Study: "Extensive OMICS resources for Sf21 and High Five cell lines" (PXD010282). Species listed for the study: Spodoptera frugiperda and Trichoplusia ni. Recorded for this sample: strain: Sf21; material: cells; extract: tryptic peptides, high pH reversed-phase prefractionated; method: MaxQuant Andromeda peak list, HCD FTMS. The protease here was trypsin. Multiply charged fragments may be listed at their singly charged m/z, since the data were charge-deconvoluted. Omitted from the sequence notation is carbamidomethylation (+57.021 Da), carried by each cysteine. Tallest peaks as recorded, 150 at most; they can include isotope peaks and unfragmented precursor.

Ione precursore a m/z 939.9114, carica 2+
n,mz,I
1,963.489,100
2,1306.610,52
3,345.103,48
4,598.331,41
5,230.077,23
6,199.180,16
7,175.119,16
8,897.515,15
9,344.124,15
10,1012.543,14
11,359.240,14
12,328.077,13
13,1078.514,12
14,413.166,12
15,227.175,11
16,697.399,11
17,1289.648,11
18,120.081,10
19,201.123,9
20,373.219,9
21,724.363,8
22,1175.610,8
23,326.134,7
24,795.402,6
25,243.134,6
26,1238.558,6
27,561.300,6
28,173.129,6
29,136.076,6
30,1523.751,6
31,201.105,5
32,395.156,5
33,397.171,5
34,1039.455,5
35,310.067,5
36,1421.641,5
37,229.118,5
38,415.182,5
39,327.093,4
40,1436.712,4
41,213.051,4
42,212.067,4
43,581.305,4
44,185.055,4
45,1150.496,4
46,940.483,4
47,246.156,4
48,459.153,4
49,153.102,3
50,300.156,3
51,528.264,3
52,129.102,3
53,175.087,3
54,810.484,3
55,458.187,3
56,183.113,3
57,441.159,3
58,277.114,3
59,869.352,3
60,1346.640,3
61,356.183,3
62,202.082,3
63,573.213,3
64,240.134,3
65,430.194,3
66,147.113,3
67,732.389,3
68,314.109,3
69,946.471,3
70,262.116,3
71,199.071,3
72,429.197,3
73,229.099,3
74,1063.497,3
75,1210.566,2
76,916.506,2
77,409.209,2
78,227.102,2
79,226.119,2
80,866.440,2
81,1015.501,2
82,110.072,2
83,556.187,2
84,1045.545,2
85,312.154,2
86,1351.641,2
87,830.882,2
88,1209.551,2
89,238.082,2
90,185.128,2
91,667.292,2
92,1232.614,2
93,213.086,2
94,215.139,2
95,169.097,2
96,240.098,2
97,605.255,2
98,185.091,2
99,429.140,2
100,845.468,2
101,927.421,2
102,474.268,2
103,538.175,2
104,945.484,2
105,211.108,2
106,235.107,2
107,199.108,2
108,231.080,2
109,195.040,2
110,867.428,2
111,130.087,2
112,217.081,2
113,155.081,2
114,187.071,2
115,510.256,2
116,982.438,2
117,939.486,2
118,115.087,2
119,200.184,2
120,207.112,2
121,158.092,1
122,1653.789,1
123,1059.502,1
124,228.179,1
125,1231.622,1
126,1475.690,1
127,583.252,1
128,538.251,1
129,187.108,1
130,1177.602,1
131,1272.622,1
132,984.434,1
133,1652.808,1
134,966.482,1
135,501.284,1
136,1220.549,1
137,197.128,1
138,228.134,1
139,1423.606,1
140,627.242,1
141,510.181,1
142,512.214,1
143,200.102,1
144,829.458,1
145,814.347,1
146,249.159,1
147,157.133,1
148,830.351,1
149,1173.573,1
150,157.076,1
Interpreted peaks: immonium Y = 136.076; int IA-CO = 157.133; y1-NH3 = 158.092; int PA = 169.097; y1 = 175.119; int DP-CO = 185.091; int IA = 185.128; int PM-CO = 201.105; int DL-CO = 201.123; a2 = 202.082; int AY-CO = 207.112; b2-H2O = 212.067; b2-NH3 = 213.051; int DP = 213.086; int PM = 229.099; int DL = 229.118; b2 = 230.077; b2 iso1 = 231.080; int AY = 235.107; int PAA = 240.134; y2 = 246.156; int DIA = 300.156; b3-H2O = 327.093; b3-NH3 = 328.077; b3 = 345.103; y3 = 359.240; a4 = 430.194; b4-NH3 = 441.159; b4 = 458.187; int DPMD = 459.153; y4 = 474.268; int PMDPA = 512.214; b5-NH3 = 556.187; y5 = 561.300; b5 = 573.213; int PMDPAA = 583.252; int PAAYSD = 605.255; y6 = 724.363; y7 = 795.402; y8 = 866.440; y9-H2O = 945.484; y9-NH3 = 946.471; y9 = 963.489; y10 = 1078.514; y11 = 1209.551; y12 = 1306.610; y13 = 1421.641
Likeliest peptide: DNDLDPMDPAAYSDIAR, very strong
PTMs: none
Error: -1.0 ppm
Bond coverage: 15 of 16
From protein: Polyglutamine-binding protein 1 (LOC118275330, A0A2H1WRA7)
Residues: 213-229
Species: Spodoptera frugiperda